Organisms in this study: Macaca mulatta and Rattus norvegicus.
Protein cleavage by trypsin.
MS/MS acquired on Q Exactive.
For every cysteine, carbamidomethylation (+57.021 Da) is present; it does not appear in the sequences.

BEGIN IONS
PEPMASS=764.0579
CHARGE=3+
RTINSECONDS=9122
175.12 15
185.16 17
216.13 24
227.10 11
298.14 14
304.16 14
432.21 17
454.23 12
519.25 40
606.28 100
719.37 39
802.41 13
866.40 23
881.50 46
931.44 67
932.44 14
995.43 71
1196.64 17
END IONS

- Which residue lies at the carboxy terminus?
  R, that is, arginine.

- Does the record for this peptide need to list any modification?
  Yes. Reportable: oxidation on M15.

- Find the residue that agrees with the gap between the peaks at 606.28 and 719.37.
  The interval measures 113.09 and matches leucine or isoleucine (L/I), residue mass 113.08.

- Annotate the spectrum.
  175.12 [y1]; 185.16 [a2]; 216.13 [int SK]; 298.14 [int PAE]; 304.16 [y2]; 432.21 [y3]; 454.23 [int PAEGV]; 519.25 [y4]; 606.28 [y5]; 719.37 [y6]; 866.40 [y7]; 881.50 [b9]; 931.44 [y8-CH4SO]; 995.43 [y8]; 1196.64 [b12]

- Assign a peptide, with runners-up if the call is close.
    VLSKPAEGVVSEVEM[Oxidation]LSSQER - 99%

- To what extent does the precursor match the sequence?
  Calculation gives m/z 764.0580, hence an error of -0.2 ppm.